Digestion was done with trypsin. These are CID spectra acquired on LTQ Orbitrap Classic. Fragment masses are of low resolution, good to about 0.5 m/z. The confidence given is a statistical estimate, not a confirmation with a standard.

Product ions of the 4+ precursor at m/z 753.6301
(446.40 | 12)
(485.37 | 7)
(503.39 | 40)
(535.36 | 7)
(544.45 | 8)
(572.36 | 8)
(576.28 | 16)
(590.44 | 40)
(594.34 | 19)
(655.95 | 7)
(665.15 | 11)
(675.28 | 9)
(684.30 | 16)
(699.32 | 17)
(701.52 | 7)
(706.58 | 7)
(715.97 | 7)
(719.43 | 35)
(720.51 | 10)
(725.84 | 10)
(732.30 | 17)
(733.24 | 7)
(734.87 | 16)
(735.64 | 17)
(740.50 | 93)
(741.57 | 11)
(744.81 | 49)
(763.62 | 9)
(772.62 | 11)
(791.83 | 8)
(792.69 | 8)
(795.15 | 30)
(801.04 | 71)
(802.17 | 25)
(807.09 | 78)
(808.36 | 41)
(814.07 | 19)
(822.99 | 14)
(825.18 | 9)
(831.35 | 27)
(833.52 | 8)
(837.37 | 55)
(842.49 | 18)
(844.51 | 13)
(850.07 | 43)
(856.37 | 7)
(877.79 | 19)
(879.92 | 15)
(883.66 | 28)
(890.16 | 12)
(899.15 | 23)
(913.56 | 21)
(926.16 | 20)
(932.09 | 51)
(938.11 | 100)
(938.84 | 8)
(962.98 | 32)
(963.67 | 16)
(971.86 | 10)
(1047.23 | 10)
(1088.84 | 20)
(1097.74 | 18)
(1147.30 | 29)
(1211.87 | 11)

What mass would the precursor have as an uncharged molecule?
The calculation (m/z − 1.00728) × 4 returns 3010.491 Da.

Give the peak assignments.
y4 at 446.40, y5 +G at 503.39, y6 +S at 590.44, y7 +E at 719.43, y11(2+) at 544.45, y13(2+) +LK at 665.15, y15(2+) +NT at 772.62, y16(2+) +T at 822.99, y24(3+) at 807.09, y25(3+) +E at 850.07, y26(3+) +T at 883.66, y27(3+) +Y at 938.11, y28(3+) +T at 971.86, b5 at 594.34, b13(2+) at 684.30, b14(2+) +T at 734.87, b15(2+) +N at 791.83, b16(2+) +T at 842.49, b17(2+) +L at 899.15, b18(2+) +K at 962.98, b20(2+) +PA at 1047.23, b21(2+) +T at 1097.74, b21(3+) at 732.30, b22(2+) +V at 1147.30, b23(2+) +E at 1211.87, b23(3+) at 808.36, b24(3+) +S at 837.37, b25(3+) +G at 856.37, y5-H2O at 485.37, y6-H2O at 572.36, y7-H2O at 701.52, b5-H2O at 576.28, b16-H2O(2+) at 833.52, b17-H2O(2+) at 890.16, b21-H2O(2+) at 1088.84, y7 M+1 at 720.51

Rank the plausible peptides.
VTYTEPGM[+15.9949]KGDTATNTLKPATVESGATVR, high

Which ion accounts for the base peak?
Ion y27(3+) is the peak at m/z 938.11: the last 27 residues (YTEPGMKGDTATNTLKPATVESGATVR), charge 3+.